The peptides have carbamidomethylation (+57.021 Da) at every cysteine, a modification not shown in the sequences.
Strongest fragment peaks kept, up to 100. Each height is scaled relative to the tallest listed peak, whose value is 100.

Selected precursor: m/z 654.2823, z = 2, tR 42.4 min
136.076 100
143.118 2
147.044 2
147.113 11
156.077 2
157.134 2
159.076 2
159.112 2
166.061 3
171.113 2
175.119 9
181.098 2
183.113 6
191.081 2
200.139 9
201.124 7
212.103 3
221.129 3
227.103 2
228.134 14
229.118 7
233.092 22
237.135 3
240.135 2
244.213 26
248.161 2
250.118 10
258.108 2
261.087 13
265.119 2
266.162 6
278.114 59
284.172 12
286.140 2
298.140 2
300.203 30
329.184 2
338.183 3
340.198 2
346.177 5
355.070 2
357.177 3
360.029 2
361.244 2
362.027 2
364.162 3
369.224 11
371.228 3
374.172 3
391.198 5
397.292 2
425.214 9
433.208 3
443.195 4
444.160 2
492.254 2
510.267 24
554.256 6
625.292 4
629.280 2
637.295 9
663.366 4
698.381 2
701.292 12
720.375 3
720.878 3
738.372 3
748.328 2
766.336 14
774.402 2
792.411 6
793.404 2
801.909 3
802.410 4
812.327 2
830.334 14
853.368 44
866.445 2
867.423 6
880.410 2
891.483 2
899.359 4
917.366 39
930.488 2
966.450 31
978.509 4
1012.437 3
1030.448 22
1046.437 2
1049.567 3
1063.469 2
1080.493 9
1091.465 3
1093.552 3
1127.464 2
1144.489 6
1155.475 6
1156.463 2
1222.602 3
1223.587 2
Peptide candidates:
#1 YNLSEM[Oxidation]ESYR 0.99
Mods: oxidation on M6; Theoretical neutral mass: 1306.5500 Da; Order taken from the database: none
Matched peaks:
136.08: imm. Y
175.12: y1
183.11: internal-LS-18
200.14: internal-NL-28
201.12: internal-LS
228.13: internal-NL
250.12: a2
261.09: b2-17
278.11: b2
338.18: y2
374.17: b3-17
391.20: b3
425.21: y3
554.26: y4
637.30: y5-64
701.29: y5
766.34: y6-64
812.33: y6-18
830.33: y6
853.37: y7-64
899.36: y7-18
917.37: y7
966.45: y8-64
1012.44: y8-18
1030.45: y8
1080.49: y9-64
1127.46: y9-17
1144.49: y9

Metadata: The sample was sourced from Entamoeba histolytica HM-1:IMSS. Recorded for this sample: strain: HM-1:IMSS; material: trophozoites; genotype: HA-EhRacM overexpression; treatment: DSP crosslinking; medium: BIS medium; extract: anti-HA co-immunoprecipitation eluate. For digestion, trypsin was used. The measurements were made on Orbitrap Fusion Lumos.